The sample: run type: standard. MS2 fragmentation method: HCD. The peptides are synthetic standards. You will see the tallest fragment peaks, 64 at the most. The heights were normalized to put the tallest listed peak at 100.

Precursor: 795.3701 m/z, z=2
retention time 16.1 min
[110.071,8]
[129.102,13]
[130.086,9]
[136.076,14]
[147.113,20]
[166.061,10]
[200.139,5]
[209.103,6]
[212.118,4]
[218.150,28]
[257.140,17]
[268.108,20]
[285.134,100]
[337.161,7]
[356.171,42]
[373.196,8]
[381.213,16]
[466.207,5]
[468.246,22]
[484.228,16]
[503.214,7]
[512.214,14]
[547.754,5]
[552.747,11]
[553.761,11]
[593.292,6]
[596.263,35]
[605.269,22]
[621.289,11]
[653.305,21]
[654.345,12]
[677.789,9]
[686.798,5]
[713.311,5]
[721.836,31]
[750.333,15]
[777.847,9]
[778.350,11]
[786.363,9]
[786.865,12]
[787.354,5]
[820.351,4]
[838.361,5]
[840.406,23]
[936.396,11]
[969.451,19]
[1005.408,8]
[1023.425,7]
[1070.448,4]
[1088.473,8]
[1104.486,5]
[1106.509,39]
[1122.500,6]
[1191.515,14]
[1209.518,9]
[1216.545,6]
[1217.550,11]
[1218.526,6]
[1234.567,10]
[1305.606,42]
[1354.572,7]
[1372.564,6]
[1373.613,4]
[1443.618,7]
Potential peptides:
1. FHAQHEGESVSYAK (confidence 0.99)
Formula: C70H100N20O23 | Calculated mass: 1588.7270 Da | Explained intensity: 88% | Order not shown by the fragments: G7-E8
Ions assigned: 147.113 y1, 218.150 y2, 381.213 y3, 468.246 y4, 654.345 y6, 840.406 y8, 969.451 y9, 1106.509 y10, 553.761 y10++, 1234.567 y11, 1305.606 y12, 653.305 y12++, 721.836 y13++, 285.134 b2, 356.171 b3, 484.228 b4, 621.289 b5, 750.333 b6, 936.396 b8, 1023.425 b9, 512.214 b9++, 1122.500 b10, 1209.518 b11, 605.269 b11++, 686.798 b12++, 1443.618 b13, 129.102 y1-H2O, 130.086 y1-NH3, 200.139 y2-H2O, 1216.545 y11-H2O, 1217.550 y11-NH3, 1005.408 b9-H2O, 503.214 b9-H2O++, 1104.486 b10-H2O, 552.747 b10-H2O++, 1191.515 b11-H2O, 596.263 b11-H2O++, 1354.572 b12-H2O, 677.789 b12-H2O++, 713.311 b13-H2O++, 257.140 a2, 593.292 a5, 786.363 precursor-H2O++, 786.865 precursor-NH3++, 209.103 int(HA), 337.161 int(HAQ), 466.207 int(AQHE), 110.071 H immonium, 136.076 Y immonium